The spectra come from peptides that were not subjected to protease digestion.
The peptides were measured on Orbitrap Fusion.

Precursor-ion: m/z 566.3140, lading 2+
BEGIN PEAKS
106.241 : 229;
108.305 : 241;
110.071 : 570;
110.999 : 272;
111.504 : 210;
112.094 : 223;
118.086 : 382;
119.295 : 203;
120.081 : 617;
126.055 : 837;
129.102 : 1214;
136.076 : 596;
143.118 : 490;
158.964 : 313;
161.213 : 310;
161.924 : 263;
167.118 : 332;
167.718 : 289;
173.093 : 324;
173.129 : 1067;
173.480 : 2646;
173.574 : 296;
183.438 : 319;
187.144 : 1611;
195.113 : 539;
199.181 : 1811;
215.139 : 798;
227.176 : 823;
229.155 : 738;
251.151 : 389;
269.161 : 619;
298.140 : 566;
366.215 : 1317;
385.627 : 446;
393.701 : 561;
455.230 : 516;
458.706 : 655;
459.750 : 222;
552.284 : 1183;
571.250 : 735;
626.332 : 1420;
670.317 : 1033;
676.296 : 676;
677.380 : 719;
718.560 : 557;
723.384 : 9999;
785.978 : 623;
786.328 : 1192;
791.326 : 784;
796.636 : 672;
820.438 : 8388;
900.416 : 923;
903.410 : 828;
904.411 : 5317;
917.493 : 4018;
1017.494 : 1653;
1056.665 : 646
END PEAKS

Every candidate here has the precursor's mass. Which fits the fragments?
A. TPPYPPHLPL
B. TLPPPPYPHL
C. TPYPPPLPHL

Option B: TLPPPPYPHL. Matched b and y ions: 1 for A, 7 for B and 2 for C.

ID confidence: 99%
Fragment ions: 110.071 -> immonium H; 136.076 -> immonium Y; 167.118 -> internal PP-CO; 187.144 -> a2; 195.113 -> internal PP; 215.139 -> b2; 251.151 -> y2-H2O; 269.161 -> y2; 366.215 -> y3; 455.230 -> internal PPPY; 552.284 -> internal PPPPY; 626.332 -> y5; 723.384 -> y6; 820.438 -> y7; 917.493 -> y8